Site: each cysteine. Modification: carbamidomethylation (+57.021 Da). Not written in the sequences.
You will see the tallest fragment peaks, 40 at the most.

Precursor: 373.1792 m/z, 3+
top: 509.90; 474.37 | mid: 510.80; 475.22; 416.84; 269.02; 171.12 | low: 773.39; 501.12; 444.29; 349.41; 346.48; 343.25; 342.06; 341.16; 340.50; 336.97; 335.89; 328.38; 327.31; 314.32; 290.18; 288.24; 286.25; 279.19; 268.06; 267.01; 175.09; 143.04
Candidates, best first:
* VADQEREDR [near certain, 99%]
Calculated monoisotopic mass: 1116.5160 Da | Mass error: -0.2 ppm | Backbone bonds with an ion: 3 of 8 | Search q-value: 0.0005 | Protein: Flagellar attachment zone protein 1 conserved domain-containing protein (TCDM_05004, V5AZQ0) | Taxon: Trypanosoma cruzi | Precursor neutral mass: 1116.516 Da | Residues the ladder does not order: Q4-R9
Peak assignments: y6^2+ (416.84), y7^2+ (474.37), y8^2+ (509.90), b2 (171.12), b3-NH3 (269.02), a2 (143.04)

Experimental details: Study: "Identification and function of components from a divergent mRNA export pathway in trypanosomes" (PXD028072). Species sampled: Trypanosoma cruzi Dm28c. Sample details: strain: Dm28c; genotype: wild type. For digestion, trypsin was used. Data acquired on LTQ Orbitrap XL ETD. The fragment scans are low resolution (about ±0.5 m/z).